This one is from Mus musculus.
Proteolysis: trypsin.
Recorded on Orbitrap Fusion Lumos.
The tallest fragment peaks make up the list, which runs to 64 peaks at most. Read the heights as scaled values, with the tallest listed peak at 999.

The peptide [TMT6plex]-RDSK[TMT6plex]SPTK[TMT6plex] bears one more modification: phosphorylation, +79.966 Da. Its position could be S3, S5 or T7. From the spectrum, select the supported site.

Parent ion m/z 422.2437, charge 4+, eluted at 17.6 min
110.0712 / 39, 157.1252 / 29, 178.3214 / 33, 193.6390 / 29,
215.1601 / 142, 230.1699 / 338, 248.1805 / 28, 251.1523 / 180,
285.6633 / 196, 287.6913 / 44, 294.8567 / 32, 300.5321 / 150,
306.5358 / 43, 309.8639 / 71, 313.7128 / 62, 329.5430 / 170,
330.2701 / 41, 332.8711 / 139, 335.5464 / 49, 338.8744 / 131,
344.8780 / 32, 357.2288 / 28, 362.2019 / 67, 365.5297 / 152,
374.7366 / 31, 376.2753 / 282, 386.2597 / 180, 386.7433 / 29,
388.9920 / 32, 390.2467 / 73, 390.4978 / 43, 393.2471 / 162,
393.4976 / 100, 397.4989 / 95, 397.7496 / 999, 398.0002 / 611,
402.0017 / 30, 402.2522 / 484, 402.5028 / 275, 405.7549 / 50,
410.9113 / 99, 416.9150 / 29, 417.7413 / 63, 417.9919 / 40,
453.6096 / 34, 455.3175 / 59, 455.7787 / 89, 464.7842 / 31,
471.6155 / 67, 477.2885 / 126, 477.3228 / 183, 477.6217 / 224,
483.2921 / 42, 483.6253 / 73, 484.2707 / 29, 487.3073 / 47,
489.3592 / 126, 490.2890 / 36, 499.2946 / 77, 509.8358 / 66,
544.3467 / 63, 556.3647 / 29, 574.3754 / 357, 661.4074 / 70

It is S3, and not S5, that fits y5^2+ at 509.8358 and y4 at 661.4074. The evidence from y2 at 477.3228, y3 at 574.3754 and y4 at 661.4074 fits S3 and not T7. The site turns out to be S3: [TMT6plex]-RDS[Phospho]K[TMT6plex]SPTK[TMT6plex].

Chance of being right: 95%
Assigned peaks:
193.6390  b1^2+
230.1699  tag ion
251.1523  b2^2+
285.6633  b3-98^2+
287.6913  y3^2+
376.2753  y1
397.7496  precursor-98^4+
398.0002  precursor-98^4+ 13C
417.7413  precursor-18^4+
417.9919  precursor-17^4+
477.3228  y2
483.2921  b2-18
484.2707  b2-17
509.8358  y5^2+
544.3467  y6-98^2+
556.3647  y3-18
574.3754  y3
661.4074  y4